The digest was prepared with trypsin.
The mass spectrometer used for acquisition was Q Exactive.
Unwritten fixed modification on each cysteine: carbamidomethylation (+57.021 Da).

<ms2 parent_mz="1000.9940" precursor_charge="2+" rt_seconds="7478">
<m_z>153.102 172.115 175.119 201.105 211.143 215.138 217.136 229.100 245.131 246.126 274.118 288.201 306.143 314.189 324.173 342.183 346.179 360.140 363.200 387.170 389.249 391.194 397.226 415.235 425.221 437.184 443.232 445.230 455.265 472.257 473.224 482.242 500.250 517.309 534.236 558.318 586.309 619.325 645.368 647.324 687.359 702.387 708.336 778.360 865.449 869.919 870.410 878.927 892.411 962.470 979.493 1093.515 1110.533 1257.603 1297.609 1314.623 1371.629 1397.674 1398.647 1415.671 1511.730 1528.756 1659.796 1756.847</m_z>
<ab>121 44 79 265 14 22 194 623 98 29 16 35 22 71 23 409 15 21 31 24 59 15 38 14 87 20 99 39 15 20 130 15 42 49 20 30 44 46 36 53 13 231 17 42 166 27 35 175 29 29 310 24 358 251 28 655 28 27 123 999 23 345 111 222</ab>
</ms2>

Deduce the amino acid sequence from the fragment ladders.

Neutral mass 1999.973 Da (precursor m/z 1000.9940, 2+).

y ions: C-terminus first, starting mass water plus a proton (19.018):
y1 175.119: +156.101 = R
y2 288.201: +113.082 = L/I
y3 389.249: +101.048 = T
y4 517.309: +128.060 = Q
y5 645.368: +128.059 = Q
y6 702.387: +57.019 = G
y7 865.449: +163.062 = Y
y8 979.493: +114.044 = N
y9 1110.533: +131.040 = M
y10 1257.603: +147.070 = F
y11 1314.623: +57.020 = G
y12 1415.671: +101.048 = T
y13 1528.756: +113.085 = L/I
y14 1659.796: +131.040 = M
y15 1756.847: +97.051 = P
From the end of the y ladder to the whole peptide (MH+): 244.13 = perhaps F + P, or L/I + M (order unknown)

b ladder, read from the N-terminal end, beginning with a proton (1.007):
b2 245.131: +244.124 = perhaps F + P, or L/I + M (order unknown)
b3 342.183: +97.052 = P
b4 473.224: +131.041 = M
b5 586.309: +113.085 = L/I
b6 687.359: +101.050 = T

Together the steps give [244.124]PMLTGFMNYGQQTLR, with each open stretch written as its mass. Any L could be I.

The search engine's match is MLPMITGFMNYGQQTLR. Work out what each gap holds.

244.124: ML, 244.125 by calculation
Peptide mass: 1999.968 Da (calculated).

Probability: 0.99
Fragment matches:
175.119  y1
288.201  y2
389.249  y3
517.309  y4
645.368  y5
702.387  y6
865.449  y7
979.493  y8
1110.533  y9
1257.603  y10
1314.623  y11
1415.671  y12
708.336  y12^2+
1528.756  y13
1659.796  y14
1756.847  y15
878.927  y15^2+
245.131  b2
342.183  b3
473.224  b4
586.309  b5
687.359  b6
962.470  y8-NH3
1093.515  y9-NH3
1398.647  y12-NH3
1511.730  y13-NH3
869.919  y15-H2O^2+
870.410  y15-NH3^2+
324.173  b3-H2O
217.136  a2
314.189  a3
445.230  a4
201.105  internal-PM-CO
211.143  internal-LP
215.138  internal-IT
229.100  internal-PM
306.143  internal-TGF
346.179  internal-MIT
437.184  internal-TGFM
443.232  internal-PMIT
455.265  internal-LPMI
500.250  internal-PMITG
647.324  internal-PMITGF